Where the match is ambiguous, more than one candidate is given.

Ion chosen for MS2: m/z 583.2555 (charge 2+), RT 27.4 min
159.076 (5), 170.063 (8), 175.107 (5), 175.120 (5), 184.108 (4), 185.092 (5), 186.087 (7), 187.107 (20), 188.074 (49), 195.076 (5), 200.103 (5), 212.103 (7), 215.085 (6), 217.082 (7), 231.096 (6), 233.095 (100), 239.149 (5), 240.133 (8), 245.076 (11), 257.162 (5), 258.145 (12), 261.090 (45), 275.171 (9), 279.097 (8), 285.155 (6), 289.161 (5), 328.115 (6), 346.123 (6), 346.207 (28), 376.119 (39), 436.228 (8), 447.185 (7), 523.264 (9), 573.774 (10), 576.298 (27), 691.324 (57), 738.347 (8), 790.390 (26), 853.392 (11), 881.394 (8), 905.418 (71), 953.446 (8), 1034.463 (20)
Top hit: MEDVDTEAQK (prob. 0.99)
Calculated mass: 1164.4969 Da
Mass error: -0.4 ppm
Share of listed intensity explained: 68%
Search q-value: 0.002
Observed mass: 1164.496 Da
Order not shown by the fragments: T6-E7, Q9-K10
Matched peaks:
200.103	int. AQ
217.082	int. DT
231.096	int. TE
233.095	a2
245.076	int. ED
257.162	y2-H2O
258.145	y2-NH3
261.090	b2
275.171	y2
328.115	int. DTE-H2O
346.123	int. DTE
346.207	y3
376.119	b3
576.298	y5
691.324	y6
790.390	y7
905.418	y8
1034.463	y9

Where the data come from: Digestion protease: trypsin. Mass spectrometer used: Q Exactive.